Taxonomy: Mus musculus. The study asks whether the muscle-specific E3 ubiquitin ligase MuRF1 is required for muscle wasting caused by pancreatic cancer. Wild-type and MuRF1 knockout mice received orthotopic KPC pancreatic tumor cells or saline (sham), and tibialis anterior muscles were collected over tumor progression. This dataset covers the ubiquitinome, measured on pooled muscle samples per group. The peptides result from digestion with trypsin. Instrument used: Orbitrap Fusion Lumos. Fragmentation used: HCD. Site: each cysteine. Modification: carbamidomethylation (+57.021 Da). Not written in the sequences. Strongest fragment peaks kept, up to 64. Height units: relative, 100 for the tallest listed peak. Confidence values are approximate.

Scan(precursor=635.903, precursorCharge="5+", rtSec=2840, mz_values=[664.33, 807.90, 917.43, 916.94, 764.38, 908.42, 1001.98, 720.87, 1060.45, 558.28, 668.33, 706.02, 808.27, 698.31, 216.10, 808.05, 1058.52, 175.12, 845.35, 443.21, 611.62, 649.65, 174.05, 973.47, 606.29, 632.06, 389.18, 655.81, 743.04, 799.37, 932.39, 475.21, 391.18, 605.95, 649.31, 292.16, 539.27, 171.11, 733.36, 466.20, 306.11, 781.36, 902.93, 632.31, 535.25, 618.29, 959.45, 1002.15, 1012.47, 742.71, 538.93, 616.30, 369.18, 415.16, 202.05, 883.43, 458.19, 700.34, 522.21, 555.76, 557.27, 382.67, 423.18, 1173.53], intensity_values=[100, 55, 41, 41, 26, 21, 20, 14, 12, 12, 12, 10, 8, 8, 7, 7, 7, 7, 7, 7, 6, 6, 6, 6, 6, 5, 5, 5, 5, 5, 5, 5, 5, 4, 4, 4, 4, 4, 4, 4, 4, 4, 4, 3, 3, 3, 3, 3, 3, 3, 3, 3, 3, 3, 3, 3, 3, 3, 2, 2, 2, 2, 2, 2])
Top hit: YKENYM[Oxidation]SQLGIW[Dioxidation]SSIPDRPEHFHHR
ID confidence: good
Next best: nothing close
Mods: oxidation on M6 and dioxidation on W12 | Molecular formula: C141H203N41O42S | Calculated mass: 3174.4730 Da | Source protein: Nebulin (Neb, A0A571BF58)
Peak annotations: 171.11 is int LG, 175.12 is y1, 216.10 is int SQ, 292.16 is b2, 306.11 is int W[Dioxidation]S, 389.18 is int GIW[Dioxidation], 423.18 is b6++, 443.21 is y10+++, 458.19 is b7-NH3++, 522.21 is b8-NH3++, 535.25 is b4, 538.93 is y13+++, 539.27 is y13+++ 13C, 558.28 is y8++, 611.62 is y14+++, 632.31 is precursor-H2O^5, 649.31 is y15+++, 649.65 is y15+++ 13C, 655.81 is y10-NH3++, 664.33 is y10++, 668.33 is y16+++, 698.31 is b5, 706.02 is y17+++, 720.87 is y11++, 733.36 is y5, 764.38 is y12++, 781.36 is b12++, 799.37 is y13-NH3++, 807.90 is y13++, 845.35 is b6, 908.42 is y14-NH3++, 916.94 is y14++, 932.39 is b7, 959.45 is y7, 973.47 is b16++, 1001.98 is y16++, 1058.52 is y17++, 1060.45 is b8, 1173.53 is b9